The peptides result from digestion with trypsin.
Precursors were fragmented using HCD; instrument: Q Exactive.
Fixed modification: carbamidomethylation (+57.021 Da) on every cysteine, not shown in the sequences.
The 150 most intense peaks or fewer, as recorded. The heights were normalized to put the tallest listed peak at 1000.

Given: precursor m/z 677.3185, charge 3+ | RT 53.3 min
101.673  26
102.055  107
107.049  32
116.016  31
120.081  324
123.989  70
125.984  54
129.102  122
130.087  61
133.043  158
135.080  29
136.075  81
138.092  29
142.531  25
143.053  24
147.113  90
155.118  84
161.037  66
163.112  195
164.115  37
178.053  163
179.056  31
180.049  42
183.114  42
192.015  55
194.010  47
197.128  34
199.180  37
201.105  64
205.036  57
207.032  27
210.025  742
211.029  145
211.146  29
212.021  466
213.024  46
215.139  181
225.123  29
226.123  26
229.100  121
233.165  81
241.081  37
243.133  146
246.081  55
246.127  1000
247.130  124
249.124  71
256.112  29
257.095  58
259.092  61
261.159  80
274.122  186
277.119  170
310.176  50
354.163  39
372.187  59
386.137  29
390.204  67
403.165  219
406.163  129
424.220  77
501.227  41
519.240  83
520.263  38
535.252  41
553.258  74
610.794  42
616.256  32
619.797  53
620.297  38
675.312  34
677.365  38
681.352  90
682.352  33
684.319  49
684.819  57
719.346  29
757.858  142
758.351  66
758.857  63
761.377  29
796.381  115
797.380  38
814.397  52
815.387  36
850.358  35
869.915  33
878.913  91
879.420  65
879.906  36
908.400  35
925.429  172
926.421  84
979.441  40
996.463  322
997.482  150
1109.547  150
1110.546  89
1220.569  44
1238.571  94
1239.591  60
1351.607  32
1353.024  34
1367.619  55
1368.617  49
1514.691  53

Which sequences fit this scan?
  CLELFEELAEDKENYK (almost certain, 99%)

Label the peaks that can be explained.
102.055 imm. E | 120.081 imm. F | 129.102 y1-H2O | 130.087 y1-NH3 | 133.043 a1 | 136.075 imm. Y | 147.113 y1 | 215.139 int LE-CO | 225.123 int LE-H2O | 233.165 int LF-CO | 241.081 int EE-H2O | 243.133 int LE | 246.127 a2 | 247.130 a2 isotope | 249.124 int FE-CO | 256.112 b2-H2O | 259.092 int EE | 261.159 int LF | 274.122 b2 | 277.119 int FE | 310.176 y2 | 372.187 int KEN | 390.204 int ELF | 403.165 b3 | 406.163 int FEE | 424.220 y3 | 535.252 y4-H2O | 553.258 y4 | 610.794 y10-H2O²⁺ | 619.797 y10²⁺ | 620.297 y10²⁺ isotope | 675.312 y11-H2O²⁺ | 681.352 y5 | 682.352 y5 isotope | 684.319 y11²⁺ | 684.819 y11²⁺ isotope | 757.858 y12²⁺ | 796.381 y6 | 797.380 y6 isotope | 814.397 y13²⁺ | 869.915 y14-H2O²⁺ | 878.913 y14²⁺ | 879.420 y14²⁺ isotope | 908.400 y7-NH3 | 925.429 y7 | 979.441 y8-NH3 | 996.463 y8 | 1109.547 y9 | 1110.546 y9 isotope | 1220.569 y10-H2O | 1238.571 y10 | 1367.619 y11 | 1368.617 y11 isotope | 1514.691 y12

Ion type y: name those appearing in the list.
y1, y2, y3, y4, y5, y6, y7, y8, y9, y10, y11, y12, y13 and y14.

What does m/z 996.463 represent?
For m/z 996.463, the assignment is y8: the last 8 residues (AEDKENYK), charge 1+.

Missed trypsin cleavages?
The number of missed sites is 1: after K12.